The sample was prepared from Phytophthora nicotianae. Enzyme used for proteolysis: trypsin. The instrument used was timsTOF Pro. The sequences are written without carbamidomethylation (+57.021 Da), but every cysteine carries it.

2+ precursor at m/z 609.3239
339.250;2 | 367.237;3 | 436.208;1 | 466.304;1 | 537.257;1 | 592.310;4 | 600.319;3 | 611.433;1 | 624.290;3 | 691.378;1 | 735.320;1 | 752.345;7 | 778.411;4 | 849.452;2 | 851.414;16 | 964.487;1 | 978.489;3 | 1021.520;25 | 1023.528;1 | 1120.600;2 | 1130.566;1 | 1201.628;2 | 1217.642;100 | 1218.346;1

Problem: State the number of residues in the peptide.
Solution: 12 residues.

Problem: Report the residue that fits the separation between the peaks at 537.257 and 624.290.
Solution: The observed gap, 87.033, agrees with the residue mass of serine (S), 87.032.

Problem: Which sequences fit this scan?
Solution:
* PVGIVQSTSSDK (99%)

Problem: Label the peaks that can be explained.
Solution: 1217.642 = parent; 1021.520 = y10; 851.414 = y8; 752.345 = y7; 367.237 = b4; 624.290 = y6; 600.319 = parent-H2O 2+; 1120.600 = y11; 466.304 = b5; 964.487 = y9; 735.320 = y7-NH3; 537.257 = y5; 436.208 = y4

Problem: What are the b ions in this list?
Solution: b4 and b5.

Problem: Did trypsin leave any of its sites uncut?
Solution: No.

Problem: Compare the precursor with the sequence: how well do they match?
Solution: Error in ppm: +2.7 (calculated m/z 609.3222).

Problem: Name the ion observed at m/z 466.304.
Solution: m/z 466.304 is identified as b5, representing the first 5 residues (PVGIV), charge 1+.